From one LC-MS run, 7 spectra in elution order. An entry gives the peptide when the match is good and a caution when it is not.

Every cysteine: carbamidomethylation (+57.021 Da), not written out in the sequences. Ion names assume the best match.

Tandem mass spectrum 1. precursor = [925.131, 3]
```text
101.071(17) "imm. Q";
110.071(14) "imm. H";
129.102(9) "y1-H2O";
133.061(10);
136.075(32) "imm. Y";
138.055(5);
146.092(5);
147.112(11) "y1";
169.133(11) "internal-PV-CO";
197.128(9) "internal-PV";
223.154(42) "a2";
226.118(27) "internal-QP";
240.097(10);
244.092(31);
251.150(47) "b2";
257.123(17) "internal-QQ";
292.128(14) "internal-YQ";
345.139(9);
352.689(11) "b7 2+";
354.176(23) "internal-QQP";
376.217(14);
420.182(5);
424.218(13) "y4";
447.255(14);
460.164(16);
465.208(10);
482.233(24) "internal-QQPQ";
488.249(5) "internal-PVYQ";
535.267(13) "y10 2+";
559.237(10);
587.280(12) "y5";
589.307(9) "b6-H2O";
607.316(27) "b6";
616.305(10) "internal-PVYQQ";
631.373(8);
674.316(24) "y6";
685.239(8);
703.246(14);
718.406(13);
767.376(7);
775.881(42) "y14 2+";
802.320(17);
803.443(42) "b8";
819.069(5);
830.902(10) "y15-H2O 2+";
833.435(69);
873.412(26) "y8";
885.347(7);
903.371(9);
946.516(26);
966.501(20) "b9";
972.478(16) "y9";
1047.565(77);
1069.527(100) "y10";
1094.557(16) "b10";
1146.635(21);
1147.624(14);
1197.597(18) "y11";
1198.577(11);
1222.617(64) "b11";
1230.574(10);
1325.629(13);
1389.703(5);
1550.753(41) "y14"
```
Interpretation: HIPTSAPVYQQPQQQPVAQSYGGYK as its M+1 isotope
Reliability: probable, 90%
Modified residues: none
Formula: C125H186N34O38
Calculated mass: 2771.3667 Da
Residues the ladder does not order: H1-I2, P3-A6, P12-Q14, A18-Q19, G22-Y24

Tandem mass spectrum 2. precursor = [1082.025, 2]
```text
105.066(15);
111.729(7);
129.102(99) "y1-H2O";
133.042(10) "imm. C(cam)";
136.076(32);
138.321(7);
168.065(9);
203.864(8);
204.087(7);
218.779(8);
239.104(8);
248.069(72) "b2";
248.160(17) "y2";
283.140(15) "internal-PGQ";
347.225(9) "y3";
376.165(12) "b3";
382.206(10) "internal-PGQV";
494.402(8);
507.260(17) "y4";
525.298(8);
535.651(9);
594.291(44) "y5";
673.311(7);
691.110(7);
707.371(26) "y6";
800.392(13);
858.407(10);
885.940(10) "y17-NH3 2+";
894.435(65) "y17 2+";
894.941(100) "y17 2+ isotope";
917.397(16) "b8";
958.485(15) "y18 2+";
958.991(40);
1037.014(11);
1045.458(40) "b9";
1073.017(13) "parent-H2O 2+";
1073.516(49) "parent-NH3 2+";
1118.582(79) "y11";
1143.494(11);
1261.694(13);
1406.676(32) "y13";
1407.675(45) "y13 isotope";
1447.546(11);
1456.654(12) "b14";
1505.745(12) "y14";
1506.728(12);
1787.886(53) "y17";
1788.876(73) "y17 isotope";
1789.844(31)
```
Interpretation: SCKPGQVCQPSGGILSCVTK
Reliability: confident, 99%
Modified residues: only the fixed ones
Formula: C88H151N27O30S3
Calculated mass: 2162.0282 Da
Residues the ladder does not order: S1-C2, P4-Q6, P10-I14, T19-K20

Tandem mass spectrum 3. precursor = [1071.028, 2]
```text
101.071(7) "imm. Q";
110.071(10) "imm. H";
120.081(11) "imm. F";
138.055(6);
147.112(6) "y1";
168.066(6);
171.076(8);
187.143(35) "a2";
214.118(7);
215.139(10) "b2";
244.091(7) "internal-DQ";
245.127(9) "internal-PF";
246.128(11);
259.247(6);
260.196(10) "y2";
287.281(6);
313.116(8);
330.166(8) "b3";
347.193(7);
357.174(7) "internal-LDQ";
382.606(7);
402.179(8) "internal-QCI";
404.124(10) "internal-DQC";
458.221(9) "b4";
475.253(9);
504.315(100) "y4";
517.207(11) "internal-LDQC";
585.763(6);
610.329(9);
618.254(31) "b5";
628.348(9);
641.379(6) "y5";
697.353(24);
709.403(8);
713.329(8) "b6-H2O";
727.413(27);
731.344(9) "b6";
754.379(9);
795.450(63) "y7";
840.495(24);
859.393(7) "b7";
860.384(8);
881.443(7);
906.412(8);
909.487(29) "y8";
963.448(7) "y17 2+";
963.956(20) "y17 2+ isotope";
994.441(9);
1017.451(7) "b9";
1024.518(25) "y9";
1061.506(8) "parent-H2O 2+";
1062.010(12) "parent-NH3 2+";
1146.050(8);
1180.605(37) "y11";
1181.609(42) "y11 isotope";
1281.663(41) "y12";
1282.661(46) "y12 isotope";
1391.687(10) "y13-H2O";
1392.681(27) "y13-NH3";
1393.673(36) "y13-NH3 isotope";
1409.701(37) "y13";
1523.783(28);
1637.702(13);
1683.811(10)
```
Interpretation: TLDQCIQTGVDNPGHPFIK as its M+1 isotope
Reliability: likely, 80%
Lower-ranked matches: TLDQCIQ(deam)TGVDNPGHPFIK [unlikely, 5%]
Either deamidation, or the instrument picked a heavier isotope.

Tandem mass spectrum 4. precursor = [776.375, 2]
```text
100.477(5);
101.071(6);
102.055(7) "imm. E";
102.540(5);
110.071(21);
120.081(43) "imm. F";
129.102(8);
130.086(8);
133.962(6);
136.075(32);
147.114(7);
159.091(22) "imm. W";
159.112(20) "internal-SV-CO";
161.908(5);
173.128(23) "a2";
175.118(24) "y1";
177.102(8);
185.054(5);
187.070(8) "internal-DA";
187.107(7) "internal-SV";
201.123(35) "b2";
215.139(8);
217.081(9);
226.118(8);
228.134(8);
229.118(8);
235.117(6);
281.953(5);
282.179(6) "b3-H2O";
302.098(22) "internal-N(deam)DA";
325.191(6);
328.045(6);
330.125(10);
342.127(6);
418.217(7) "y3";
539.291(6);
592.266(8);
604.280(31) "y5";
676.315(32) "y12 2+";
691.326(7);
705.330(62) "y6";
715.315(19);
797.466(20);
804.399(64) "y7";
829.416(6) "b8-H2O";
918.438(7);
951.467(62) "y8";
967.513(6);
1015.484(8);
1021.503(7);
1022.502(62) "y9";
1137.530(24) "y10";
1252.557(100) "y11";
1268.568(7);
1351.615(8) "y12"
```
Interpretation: LSVN(deam)DAFVTGEWGR
Reliability: confident, 99%
Modified residues: deamidation on N4
Formula: C69H102N18O23
Calculated mass: 1550.7365 Da
Residues the ladder does not order: L1-S2, G10-E11, W12-G13

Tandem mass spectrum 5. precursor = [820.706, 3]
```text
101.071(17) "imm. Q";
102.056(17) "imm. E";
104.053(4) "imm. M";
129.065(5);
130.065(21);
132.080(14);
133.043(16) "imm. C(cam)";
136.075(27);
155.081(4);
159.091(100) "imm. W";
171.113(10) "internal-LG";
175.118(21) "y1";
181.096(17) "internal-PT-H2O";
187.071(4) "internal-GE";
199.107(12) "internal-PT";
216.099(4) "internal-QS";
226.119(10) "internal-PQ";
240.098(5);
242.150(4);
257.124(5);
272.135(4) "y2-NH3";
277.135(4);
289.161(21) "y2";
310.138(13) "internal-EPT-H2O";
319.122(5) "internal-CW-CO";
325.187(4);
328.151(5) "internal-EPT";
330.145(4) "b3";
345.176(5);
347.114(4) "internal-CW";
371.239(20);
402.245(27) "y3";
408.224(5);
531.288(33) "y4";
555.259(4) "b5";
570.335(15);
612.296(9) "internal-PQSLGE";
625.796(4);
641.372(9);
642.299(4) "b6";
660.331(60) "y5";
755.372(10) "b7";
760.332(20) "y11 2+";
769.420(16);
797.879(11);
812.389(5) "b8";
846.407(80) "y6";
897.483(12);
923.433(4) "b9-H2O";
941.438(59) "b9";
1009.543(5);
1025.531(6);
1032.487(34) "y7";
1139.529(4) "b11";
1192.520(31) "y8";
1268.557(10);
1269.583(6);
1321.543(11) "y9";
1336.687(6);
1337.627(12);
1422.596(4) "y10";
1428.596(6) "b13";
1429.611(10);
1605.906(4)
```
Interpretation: MPTPQSLGEPTECWWEEINR
Reliability: confident, 99%
Modified residues: only the fixed ones
Formula: C107H158N28O35S2
Calculated mass: 2459.0886 Da
Residues the ladder does not order: M1-T3, P4-Q5

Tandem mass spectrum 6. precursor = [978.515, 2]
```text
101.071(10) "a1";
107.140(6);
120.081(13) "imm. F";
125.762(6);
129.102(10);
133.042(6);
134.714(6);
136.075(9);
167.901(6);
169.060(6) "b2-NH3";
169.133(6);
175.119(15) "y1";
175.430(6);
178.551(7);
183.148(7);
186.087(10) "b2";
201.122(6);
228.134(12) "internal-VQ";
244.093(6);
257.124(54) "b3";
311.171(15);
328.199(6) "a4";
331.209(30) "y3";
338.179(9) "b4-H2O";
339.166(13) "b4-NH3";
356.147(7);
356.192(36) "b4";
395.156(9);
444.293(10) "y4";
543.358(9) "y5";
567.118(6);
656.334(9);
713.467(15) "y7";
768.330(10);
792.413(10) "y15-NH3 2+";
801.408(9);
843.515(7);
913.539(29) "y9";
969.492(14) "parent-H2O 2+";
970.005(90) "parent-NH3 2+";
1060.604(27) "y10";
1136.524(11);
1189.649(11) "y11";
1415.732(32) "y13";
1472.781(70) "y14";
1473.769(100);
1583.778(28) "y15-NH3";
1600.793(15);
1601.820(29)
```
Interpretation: QGAVQGPEEFAEGLVIGVR
Reliability: confident, 99%
Modified residues: none
Formula: C86H138N24O28
Calculated mass: 1955.0112 Da
Residues the ladder does not order: Q1-G2, P7-E8, A11-E12, G13-L14, G17-V18

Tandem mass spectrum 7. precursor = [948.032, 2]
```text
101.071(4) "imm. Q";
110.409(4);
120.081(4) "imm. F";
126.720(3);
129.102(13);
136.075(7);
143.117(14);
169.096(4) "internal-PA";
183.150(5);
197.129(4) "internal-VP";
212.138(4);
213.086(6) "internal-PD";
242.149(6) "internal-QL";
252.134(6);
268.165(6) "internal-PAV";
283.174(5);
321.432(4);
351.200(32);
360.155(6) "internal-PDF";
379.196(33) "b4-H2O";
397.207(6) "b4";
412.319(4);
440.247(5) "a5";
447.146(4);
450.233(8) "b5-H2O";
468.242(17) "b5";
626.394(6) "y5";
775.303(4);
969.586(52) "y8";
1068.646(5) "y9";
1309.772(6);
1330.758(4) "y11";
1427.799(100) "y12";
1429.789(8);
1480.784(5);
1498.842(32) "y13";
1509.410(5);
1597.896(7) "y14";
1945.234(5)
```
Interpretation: EPAVAPDFVPFVQLRPL
Reliability: probable, 90%
Modified residues: none
Formula: C91H139N21O23
Calculated mass: 1894.0353 Da
Residues the ladder does not order: E1-A3, D7-F8, P10-V12, Q13-L17

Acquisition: Taxon: Homo sapiens. Method development study of an online two-dimensional reverse phase/reverse phase LC-MS/MS platform with a non-contiguous fractionating and concatenating (NCFC) device, compared with conventional contiguous 2D-RP/RPLC. A 20 ug human peptide digest was separated into 10 online fractions, run in triplicate with concatenation and once without. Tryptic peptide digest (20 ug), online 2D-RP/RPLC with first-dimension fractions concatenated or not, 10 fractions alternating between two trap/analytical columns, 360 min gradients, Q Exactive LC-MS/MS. Experimental condition: fraction: 06. Peptide fragmentation: HCD.